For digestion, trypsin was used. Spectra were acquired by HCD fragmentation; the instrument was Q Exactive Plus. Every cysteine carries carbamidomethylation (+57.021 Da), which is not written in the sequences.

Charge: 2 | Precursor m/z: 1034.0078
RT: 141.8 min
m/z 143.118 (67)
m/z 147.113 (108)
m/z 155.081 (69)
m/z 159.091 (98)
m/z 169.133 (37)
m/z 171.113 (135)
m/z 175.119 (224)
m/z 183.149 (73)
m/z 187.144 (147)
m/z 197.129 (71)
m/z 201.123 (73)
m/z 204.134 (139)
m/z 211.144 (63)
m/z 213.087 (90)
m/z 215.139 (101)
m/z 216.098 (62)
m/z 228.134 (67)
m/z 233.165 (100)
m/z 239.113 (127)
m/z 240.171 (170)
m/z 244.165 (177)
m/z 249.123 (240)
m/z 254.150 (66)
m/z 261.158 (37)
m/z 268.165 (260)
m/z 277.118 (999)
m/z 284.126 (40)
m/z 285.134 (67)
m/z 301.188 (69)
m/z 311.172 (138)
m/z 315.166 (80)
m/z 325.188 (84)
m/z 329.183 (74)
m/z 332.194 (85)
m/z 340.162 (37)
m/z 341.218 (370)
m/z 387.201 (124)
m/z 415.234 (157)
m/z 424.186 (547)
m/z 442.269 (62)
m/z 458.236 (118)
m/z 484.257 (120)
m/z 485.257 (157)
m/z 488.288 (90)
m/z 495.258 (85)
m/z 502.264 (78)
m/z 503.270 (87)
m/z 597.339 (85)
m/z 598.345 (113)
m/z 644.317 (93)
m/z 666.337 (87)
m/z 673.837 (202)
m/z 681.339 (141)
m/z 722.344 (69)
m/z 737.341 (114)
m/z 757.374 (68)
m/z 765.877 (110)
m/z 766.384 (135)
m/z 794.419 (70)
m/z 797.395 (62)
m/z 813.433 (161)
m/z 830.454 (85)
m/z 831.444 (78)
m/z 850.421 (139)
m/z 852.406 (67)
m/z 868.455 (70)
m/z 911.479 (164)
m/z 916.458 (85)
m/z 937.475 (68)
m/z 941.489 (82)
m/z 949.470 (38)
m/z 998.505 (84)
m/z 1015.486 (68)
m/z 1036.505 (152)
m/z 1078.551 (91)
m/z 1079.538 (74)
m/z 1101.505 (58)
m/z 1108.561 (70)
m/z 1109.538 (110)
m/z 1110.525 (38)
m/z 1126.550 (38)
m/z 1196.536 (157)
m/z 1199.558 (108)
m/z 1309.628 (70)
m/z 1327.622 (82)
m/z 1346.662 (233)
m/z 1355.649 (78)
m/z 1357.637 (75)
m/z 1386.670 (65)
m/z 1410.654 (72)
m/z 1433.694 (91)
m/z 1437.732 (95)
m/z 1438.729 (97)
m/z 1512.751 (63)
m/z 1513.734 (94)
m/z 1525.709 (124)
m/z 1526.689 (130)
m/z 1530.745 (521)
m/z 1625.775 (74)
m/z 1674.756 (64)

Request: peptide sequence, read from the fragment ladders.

Charge 2+ and m/z 1034.0078 put the neutral mass of the precursor at 2066.001 Da.

y ladder, starting at 19.018 for water plus a proton, read from the C-terminus:
y1 147.113: +128.095 = K
y2 204.134: +57.021 = G
y3 332.194: +128.060 = Q
y4 495.258: +163.064 = Y
y5 681.339: +186.081 = W
y6 794.419: +113.080 = L/I
y7 941.489: +147.070 = F
y8 1078.551: +137.062 = H
y 1346.662: +268.111 = a gap (could be H + M, in either order)
y 1433.694: +87.032 = S
y 1530.745: +97.051 = P
Remainder from the last y ion to MH+: 536.26 = a gap (residues unknown)

b fragments, read from the N-terminus, starting with one proton (1.007):
b2 277.118: +276.111 = a gap (could be E + F, in either order)
b3 424.186: +147.068 = F
b 1386.670: +962.484 = a gap (residues unknown)

Joining the ladders at b 424.186 and y 1530.745: 113.08 = L/I

From these steps alone: {276.111}FLPS{268.111}HFLWYQGK. I and L are not distinguished.

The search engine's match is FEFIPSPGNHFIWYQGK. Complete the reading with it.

FE accounts for the 276.111 gap (calc. 276.111).
PGN accounts for the 268.111 gap (calc. 268.117).
Calculated mass 2066.005 Da; observed 2066.001 Da.

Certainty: 99%
Ions assigned: y1 = 147.113; Imm-W = 159.091; y2 = 204.134; a2 = 249.123; b2 = 277.118; y3-NH3 = 315.166; y3 = 332.194; b3 = 424.186; y4 = 495.258; int. PGNHFI = 666.337; y11²⁺ = 673.837; y5 = 681.339; y13-NH3²⁺ = 757.374; y13²⁺ = 765.877; y13²⁺ 13C = 766.384; y6 = 794.419; y7 = 941.489; y8 = 1078.551; y11 = 1346.662; b12 = 1386.670; y12 = 1433.694; y13-H2O = 1512.751; y13-NH3 = 1513.734; y13 = 1530.745